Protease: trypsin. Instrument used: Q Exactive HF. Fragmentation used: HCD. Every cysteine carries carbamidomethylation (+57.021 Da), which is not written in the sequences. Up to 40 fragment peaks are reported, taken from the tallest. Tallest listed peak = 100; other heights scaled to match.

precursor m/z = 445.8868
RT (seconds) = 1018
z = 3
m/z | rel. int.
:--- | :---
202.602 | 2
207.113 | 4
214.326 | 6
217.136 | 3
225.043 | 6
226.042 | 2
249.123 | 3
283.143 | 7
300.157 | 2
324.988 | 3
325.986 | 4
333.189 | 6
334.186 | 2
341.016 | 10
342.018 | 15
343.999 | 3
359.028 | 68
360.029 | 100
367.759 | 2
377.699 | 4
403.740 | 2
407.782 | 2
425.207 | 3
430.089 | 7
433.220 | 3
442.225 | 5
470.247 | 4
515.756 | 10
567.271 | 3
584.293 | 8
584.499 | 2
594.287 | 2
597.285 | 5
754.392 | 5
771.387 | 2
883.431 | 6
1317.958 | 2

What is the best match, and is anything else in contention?
AAYFEK[Acetyl]NHGTR
Estimated probability: 99%
Alternatives: nothing close

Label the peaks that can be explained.
333.19 y3+ | 470.25 y4+ | 584.29 y5+ | 754.39 y6+ | 377.70 y6++ | 883.43 y7+ | 442.23 y7++ | 515.76 y8++ | 597.29 y9++ | 567.27 y5-NH3+ | 433.22 y7-H2O++

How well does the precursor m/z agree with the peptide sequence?
Theoretical m/z 445.8862; mass error +1.4 ppm.

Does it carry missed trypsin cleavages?
Zero.